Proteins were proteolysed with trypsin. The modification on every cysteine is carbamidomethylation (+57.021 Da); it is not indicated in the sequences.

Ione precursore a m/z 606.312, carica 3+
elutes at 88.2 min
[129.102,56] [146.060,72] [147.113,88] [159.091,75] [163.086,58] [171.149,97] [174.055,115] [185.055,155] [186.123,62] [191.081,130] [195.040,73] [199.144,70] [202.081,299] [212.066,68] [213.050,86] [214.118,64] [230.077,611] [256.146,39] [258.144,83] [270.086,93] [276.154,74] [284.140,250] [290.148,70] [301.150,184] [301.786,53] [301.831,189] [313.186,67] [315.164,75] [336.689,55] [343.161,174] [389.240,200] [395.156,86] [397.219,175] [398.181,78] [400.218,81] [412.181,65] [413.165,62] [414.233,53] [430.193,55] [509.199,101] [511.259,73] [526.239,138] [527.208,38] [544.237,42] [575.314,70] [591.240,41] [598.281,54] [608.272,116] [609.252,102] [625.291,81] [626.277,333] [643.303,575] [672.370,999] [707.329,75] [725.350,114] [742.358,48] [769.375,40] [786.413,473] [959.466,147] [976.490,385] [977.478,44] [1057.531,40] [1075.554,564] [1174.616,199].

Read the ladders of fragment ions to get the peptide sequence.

With m/z 606.312 and charge 3+, the precursor has a neutral mass of 1815.914 Da.

y ladder, starting at 19.018 for water plus a proton, read from the C-terminus:
y1 147.113: +128.095 = K
y2 276.154: +129.041 = E
y3 389.240: +113.086 = L/I
y4 575.314: +186.074 = W
y5 672.370: +97.056 = P
y6 786.413: +114.043 = N
y7 976.490: +190.077 = W(+3.99)
y8 1075.554: +99.064 = V
y9 1174.616: +99.062 = V
Step from the last y ion to MH+: 642.31 = a gap that this step does not resolve

b fragments, read from the N-terminus, starting with one proton (1.007):
b2 230.077: +229.070 = possibly D + N
b3 343.161: +113.084 = L/I
b4 430.193: +87.032 = S
b5 544.237: +114.044 = N
b6 643.303: +99.066 = V

Together the steps give [gap 229.070]LSNVVVW[Trp->Kynurenin]NPWLEK, with each open stretch written as its mass. Each L may be isoleucine.

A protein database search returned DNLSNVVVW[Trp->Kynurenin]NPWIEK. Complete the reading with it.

The gap of 229.070 is DN, calculated 229.070.
Whole peptide: calculated 1815.916 Da, measured 1815.914.

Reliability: 90%
Marked peaks: y(5) (672.370), b(2) (230.077), b(6) (643.303), y(8) (1075.554), y(6) (786.413), y(7) (976.490), b(6)-NH3 (626.277), a(2) (202.081), PW internal (284.140), y(3) (389.240), y(9) (1174.616), SNV internal (301.150), PWI internal (397.219), b(3) (343.161), y(7)-NH3 (959.466), b(7)-NH3 (725.350), VV-CO internal (171.149), y(1) (147.113), b(2)-NH3 (213.050), y(2)-H2O (258.144), b(6)-H2O (625.291), SNVV internal (400.218), NPW internal (398.181), a(3) (315.164), imm. W (159.091), y(2) (276.154), VW[Trp->Kynurenin] internal (290.148), y(4) (575.314), VV internal (199.144), b(2)-H2O (212.066), NVV internal (313.186), b(4)-H2O (412.181), NV internal (214.118), NV-CO internal (186.123), b(4)-NH3 (413.165), y(1)-H2O (129.102), y(5)^2+ (336.689), b(4) (430.193), LSNV internal (414.233), b(5) (544.237), PW-CO internal (256.146), b(5)-NH3 (527.208)